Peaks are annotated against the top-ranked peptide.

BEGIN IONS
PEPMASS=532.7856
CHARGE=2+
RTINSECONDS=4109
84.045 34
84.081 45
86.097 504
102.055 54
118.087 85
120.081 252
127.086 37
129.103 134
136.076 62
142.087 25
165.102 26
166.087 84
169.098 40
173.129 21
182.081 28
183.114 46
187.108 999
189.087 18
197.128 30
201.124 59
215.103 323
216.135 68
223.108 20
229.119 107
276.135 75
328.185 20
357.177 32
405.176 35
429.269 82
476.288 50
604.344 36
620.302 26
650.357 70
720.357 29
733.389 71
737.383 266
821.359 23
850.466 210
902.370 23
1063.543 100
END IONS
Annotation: 187.108 -> a2; 86.097 -> imm L/I; 215.103 -> b2; 737.383 -> y6; 120.081 -> imm F; 850.466 -> y7; 229.119 -> y2-H2O; 118.087 -> y1; 276.135 -> int(FQ); 650.357 -> y5; 216.135 -> int(SK); 201.124 -> int(IS); 102.055 -> imm E; 476.288 -> int(ISKF); 183.114 -> int(IS-H2O); 84.081 -> imm K-NH3; 405.176 -> int(FQE); 84.045 -> imm E-H2O; 357.177 -> y3-H2O; 720.357 -> y6-NH3; 173.129 -> int(IS-CO); 328.185 -> b3
Call: DVISKFQEV, 0.99
Modified residues: none | Calculated monoisotopic mass: 1063.5550 Da | Share of listed intensity explained: 80% | Backbone bonds with an ion: 4 of 8 | From protein: Beta-galactosidase-1-like protein (GLB1L, Q6UWU2) | Protein positions: 350-358 | Observed mass: 1063.557 Da | Stretches of unproven order: D1-V2, K5-E8

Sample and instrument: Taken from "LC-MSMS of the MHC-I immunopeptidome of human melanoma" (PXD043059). The material is from Homo sapiens. Conditions of this sample: extract: MHC class I immunoprecipitated peptides. There was no protease digestion in this experiment. MS/MS acquired on orbitrap.